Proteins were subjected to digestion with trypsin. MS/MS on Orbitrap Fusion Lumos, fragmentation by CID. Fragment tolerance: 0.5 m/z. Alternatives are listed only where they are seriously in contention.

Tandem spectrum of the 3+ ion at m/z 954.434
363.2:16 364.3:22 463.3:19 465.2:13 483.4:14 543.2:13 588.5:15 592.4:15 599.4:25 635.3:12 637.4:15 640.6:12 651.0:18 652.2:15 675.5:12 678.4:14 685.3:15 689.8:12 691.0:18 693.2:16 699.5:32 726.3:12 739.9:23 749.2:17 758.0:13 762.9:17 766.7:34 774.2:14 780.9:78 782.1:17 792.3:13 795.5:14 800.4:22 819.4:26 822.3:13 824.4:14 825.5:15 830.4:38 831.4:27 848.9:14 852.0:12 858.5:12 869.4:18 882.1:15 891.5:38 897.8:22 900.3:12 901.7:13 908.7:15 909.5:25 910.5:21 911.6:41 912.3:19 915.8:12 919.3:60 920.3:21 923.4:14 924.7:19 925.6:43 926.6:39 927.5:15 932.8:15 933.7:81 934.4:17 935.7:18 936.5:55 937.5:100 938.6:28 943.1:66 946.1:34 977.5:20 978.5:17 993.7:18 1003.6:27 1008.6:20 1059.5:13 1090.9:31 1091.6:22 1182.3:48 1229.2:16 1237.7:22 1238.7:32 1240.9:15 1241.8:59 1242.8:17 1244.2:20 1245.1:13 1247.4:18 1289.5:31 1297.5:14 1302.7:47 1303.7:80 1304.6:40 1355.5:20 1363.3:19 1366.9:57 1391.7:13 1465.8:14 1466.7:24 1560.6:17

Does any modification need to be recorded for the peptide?
Yep: oxidation on M2 and carbamidomethylation on C22.

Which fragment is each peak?
  364.3 y3 +C[+57.0215]GK
  463.3 y4 +V
  592.4 y5 +E
  693.2 y6 +T
  830.4 y7 +H
  977.5 y8 +F
  1302.7 y11 +PDL
  1465.8 y12 +Y
  891.5 y15^2 +STQ
  1003.6 y17^2 +HS
  1182.3 y20^2 +WGN
  1238.7 y21^2 +I
  1289.5 y22^2 +T
  685.3 b5
  993.7 b8 +GNH
  943.1 b16^2

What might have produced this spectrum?
HM[+15.9949]TIWGNHSSTQYPDLFHTEVC[+57.0215]GK (99%)

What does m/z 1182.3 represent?
m/z 1182.3 corresponds to y20^2, i.e. the last 20 residues (WGNHSSTQYPDLFHTEVCGK), charge 2+.

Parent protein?
Malate dehydrogenase (H641_08667, U1GAN0), residues 191 to 214; it is shared, with other genes numbering 1.